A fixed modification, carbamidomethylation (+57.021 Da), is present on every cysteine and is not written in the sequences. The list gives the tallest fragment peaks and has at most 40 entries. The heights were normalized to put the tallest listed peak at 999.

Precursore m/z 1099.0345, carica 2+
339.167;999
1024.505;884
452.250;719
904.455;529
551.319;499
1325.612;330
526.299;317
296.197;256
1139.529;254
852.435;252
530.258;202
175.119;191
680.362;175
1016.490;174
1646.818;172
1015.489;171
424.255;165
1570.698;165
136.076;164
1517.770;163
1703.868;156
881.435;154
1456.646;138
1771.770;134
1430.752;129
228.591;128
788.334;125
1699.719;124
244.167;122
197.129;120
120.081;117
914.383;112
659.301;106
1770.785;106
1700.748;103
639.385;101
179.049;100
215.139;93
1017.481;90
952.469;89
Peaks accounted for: 1024.51 y9, 1325.61 y11, 296.20 b3-H2O, 1139.53 y10, 175.12 y1, 1570.70 y13, 1456.65 y12, 1699.72 y14, 197.13 b2-H2O, 120.08 immonium F, 1770.79 y15, 215.14 b2
Putative peptide: LTVIAENMWDPFSTTQTSR (prob. 99%)
Molecular formula: C96H149N25O32S
Calculated mass: 2196.0521 Da
Precursor error: +1.1 ppm
Protein match: PAX3- and PAX7-binding protein 1 (PAXBP1, Q9Y5B6)
Observed mass: 2196.054 Da

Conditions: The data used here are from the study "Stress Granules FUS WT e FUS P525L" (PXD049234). Sample origin: Homo sapiens. Recorded for this sample: material: stress granule immunoprecipitate; genotype: FUS wild type; treatment: anti-GFP pull-down (GFP-G3BP1); stress: sodium arsenite 0.5 mM. Digestion enzyme: trypsin. Setup: Orbitrap Exploris 480, HCD.